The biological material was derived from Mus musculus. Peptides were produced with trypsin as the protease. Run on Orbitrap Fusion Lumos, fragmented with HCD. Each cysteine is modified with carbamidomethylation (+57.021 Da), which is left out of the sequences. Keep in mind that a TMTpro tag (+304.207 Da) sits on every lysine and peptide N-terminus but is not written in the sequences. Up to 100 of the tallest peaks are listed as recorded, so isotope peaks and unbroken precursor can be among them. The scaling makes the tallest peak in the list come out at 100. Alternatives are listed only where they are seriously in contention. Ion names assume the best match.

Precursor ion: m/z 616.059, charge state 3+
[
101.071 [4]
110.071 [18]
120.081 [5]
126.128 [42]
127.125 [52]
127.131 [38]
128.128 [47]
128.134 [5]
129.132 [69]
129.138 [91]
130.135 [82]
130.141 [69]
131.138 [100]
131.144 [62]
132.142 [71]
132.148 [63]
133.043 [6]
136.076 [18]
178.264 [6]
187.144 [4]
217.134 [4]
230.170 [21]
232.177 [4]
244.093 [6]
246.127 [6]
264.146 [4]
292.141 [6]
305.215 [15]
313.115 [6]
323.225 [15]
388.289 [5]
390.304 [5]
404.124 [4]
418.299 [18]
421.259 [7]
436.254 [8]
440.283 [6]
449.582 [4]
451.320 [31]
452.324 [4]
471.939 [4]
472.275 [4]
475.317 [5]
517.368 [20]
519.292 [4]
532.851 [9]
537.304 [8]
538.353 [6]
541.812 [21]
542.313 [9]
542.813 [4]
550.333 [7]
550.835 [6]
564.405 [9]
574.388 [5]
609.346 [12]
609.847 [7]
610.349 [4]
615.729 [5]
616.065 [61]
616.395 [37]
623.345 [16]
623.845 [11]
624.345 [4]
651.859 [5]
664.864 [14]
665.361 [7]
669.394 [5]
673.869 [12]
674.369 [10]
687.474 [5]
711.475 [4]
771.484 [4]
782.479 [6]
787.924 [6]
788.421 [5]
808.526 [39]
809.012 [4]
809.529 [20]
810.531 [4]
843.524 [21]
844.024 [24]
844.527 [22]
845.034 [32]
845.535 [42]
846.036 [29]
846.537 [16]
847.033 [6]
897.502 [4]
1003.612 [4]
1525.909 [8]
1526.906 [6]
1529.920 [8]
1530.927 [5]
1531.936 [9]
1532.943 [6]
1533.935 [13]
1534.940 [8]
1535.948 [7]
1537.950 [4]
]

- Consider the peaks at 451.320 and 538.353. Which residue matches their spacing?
  Gap: 87.033 | Match: serine (S) | Residue mass: 87.032

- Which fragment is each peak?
  y(1) 451.32
y(2) 538.35
y(3) 669.39
y(4) 782.48
y(5) 897.50
b(1) 418.30
b(2) 517.37
b(4)^2 532.85
a(1) 390.30
parent^3 616.07
intact tag 305.22
reporter ion 126.13
reporter ion 127.13
reporter ion 127.13
reporter ion 128.13
reporter ion 128.13
reporter ion 129.13
reporter ion 129.14
reporter ion 130.14
reporter ion 130.14
reporter ion 131.14
reporter ion 131.14
reporter ion 132.14
reporter ion 132.15
y(1) isotope 452.32
parent^3 isotope 616.40

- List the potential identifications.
  IVKDLMSK, high, 99%

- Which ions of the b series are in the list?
  b1, b2 and b4.

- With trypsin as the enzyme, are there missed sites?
  Number missed: 1, directly after K3.

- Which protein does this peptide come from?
  Phosphoglycerate kinase 1 (Pgk1, P09411), residues 265 to 272 (other genes whose proteins hold it: 1).